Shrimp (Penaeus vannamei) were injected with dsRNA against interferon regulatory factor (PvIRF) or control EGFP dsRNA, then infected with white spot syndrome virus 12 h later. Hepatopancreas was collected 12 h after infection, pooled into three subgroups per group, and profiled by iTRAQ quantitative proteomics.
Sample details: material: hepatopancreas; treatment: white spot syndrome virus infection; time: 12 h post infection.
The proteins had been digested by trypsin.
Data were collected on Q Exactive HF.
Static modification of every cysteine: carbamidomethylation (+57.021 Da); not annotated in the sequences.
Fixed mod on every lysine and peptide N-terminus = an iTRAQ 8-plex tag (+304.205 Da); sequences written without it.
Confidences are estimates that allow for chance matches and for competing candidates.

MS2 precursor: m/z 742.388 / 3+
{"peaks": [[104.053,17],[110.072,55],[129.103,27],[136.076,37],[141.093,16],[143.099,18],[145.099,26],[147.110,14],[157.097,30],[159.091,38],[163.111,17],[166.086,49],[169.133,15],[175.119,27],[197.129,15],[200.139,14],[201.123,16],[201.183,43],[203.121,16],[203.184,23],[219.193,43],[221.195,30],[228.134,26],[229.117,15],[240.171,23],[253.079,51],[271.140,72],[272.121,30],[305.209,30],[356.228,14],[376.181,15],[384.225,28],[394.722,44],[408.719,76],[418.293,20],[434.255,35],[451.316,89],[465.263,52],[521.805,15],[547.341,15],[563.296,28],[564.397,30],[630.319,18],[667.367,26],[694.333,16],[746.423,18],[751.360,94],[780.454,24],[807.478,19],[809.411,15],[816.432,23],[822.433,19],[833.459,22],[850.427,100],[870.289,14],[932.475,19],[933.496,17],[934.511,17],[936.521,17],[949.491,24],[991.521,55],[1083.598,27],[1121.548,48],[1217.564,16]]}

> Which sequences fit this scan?
EEMGVVGDLGTSLRDPVF
Confidence: very high
Alternative assignments: none found

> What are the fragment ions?
y1 166.086 | y6 746.423 | y7 833.459 | y8 934.511 | y9 991.521 | b1 434.255 | b2 563.296 | b3 694.333 | b4 751.360 | b5 850.427 | b6 949.491 | b8 1121.548 | b15++ 932.475 | y7-NH3 816.432 | y7-NH3++ 408.719 | y12-NH3++ 630.319 | a5 822.433 | imm(M) 104.053

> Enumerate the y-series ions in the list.
y1, y6, y7, y8 and y9.

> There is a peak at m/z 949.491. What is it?
The ion observed at m/z 949.491 is b6. It represents the first 6 residues (EEMGVV), charge 1+.

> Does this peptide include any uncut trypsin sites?
Uncut after R14; total 1.